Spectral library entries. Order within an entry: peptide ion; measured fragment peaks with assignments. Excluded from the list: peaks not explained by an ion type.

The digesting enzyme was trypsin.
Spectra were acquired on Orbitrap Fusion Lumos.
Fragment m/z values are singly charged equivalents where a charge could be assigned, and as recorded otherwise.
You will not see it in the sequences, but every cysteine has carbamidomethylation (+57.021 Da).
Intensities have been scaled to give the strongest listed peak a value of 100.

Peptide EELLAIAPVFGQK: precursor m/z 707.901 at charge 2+
120.081; 18 immonium F
129.102; 12 y1-H2O
130.086; 2 y1-NH3
147.113; 8 y1
157.134; 3 internal LA-CO
169.097; 3 internal AP
185.129; 2 internal LA
197.128; 2 internal PV
199.180; 3 internal LL-CO
227.175; 3 internal LL
231.097; 7 a2
241.081; 3 b2-H2O
259.092; 36 b2
298.212; 3 internal LLA
332.192; 2 y3
354.166; 21 b3-H2O
372.176; 28 b3
467.249; 5 b4-H2O
479.261; 12 y4
485.260; 4 b4
538.286; 9 b5-H2O
556.298; 13 b5
675.382; 50 y6
746.420; 86 y7
859.503; 75 y8
930.540; 100 y9
1043.624; 37 y10
1156.711; 4 y11
Confidence: high